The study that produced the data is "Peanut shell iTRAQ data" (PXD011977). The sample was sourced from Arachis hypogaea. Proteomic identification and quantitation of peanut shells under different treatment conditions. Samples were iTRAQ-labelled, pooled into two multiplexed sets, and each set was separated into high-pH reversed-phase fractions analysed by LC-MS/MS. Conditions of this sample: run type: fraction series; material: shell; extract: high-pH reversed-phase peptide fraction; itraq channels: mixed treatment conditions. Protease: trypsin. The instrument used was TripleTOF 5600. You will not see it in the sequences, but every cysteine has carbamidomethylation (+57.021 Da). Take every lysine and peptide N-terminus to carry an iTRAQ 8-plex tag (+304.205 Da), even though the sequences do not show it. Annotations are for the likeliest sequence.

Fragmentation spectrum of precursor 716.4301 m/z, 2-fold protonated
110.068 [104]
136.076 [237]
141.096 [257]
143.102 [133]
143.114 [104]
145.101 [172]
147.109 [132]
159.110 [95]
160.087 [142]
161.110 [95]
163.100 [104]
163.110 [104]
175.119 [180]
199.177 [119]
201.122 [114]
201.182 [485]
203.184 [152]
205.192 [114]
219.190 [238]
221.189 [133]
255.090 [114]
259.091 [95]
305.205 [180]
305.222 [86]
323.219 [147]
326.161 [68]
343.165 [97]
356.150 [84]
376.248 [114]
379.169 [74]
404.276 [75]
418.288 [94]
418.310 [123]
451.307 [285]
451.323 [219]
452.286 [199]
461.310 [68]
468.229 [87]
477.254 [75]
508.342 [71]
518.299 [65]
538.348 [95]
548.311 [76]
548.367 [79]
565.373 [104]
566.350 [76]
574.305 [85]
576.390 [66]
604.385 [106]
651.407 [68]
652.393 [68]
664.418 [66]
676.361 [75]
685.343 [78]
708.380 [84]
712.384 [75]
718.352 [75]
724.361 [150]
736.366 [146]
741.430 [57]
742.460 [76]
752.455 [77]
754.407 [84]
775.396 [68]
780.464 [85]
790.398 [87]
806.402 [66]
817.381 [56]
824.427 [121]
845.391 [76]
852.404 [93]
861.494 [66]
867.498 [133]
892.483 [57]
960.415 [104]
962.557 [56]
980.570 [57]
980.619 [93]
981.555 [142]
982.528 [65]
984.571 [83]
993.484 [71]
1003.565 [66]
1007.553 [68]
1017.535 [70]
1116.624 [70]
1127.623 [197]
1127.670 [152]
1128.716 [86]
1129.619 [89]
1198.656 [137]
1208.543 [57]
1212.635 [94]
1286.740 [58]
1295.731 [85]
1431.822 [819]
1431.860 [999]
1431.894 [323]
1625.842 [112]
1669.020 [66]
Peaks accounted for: y1 = 451.323; b1 = 452.286; b6 = 981.555; y5 = 867.498; b2 = 565.373; y4 = 780.464; y2 = 566.350; b3 = 652.393
Candidate: FLSLTDK [good]
Elemental formula: C52[13C]14H110N14[15N]2O18; Calculated monoisotopic mass: 1430.8594 Da; Precursor error: -9.6 ppm; Intensity explained: 8%; Cleavages seen: 5 of 6; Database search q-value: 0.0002; Precursor neutral mass: 1430.846 Da; Residues the ladder does not order: L4-T5